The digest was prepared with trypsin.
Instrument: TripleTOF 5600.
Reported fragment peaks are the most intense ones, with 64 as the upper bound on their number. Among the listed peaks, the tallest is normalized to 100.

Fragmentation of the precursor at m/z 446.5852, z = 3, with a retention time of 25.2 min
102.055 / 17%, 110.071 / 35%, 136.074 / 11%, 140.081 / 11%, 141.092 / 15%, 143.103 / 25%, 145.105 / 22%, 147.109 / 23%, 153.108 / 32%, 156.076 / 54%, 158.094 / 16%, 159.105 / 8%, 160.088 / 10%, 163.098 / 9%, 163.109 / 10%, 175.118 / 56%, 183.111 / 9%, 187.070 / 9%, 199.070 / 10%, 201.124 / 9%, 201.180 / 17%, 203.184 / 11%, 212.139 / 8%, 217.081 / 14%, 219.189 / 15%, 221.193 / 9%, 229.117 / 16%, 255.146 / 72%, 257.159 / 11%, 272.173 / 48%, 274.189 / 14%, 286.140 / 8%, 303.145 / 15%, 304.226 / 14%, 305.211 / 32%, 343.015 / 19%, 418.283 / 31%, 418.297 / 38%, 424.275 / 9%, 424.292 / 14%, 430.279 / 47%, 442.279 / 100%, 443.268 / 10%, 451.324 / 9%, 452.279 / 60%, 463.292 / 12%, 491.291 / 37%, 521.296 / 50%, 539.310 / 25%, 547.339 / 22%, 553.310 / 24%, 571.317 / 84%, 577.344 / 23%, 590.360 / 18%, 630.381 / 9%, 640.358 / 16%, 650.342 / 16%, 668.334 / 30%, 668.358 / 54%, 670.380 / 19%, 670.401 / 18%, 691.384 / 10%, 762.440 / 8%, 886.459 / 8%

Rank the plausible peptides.
* [+304.2054]-FSEVEGIPR, highly likely, 90%

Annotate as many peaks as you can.
- 102.055: imm E
- 158.094: y1-NH3+
- 175.118: y1+
- 187.070: internal EG
- 199.070: internal SE-H2O
- 201.124: internal EV-CO
- 217.081: internal SE
- 229.117: internal EV
- 255.146: y2-NH3+
- 272.173: y2+
- 286.140: internal VEG
- 305.211: intact tag
- 442.279: y4+
- 452.279: b1+
- 521.296: b2-H2O+
- 539.310: b2+
- 553.310: y5-H2O+
- 571.317: y5+
- 640.358: a3+
- 650.342: b3-H2O+
- 668.358: b3+
- 670.380: y6+
- 886.459: y8+

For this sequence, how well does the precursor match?
We calculate m/z 446.5837, so the error is +3.3 ppm.

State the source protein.
Fe-S oxidoreductase (TEU_02155, A0A097QRZ8), residues 50 to 58.

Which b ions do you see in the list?
b1, b2 and b3.

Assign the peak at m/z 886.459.
The peak at m/z 886.459 is assigned to y8+, which represents the last 8 residues (SEVEGIPR), charge 1+.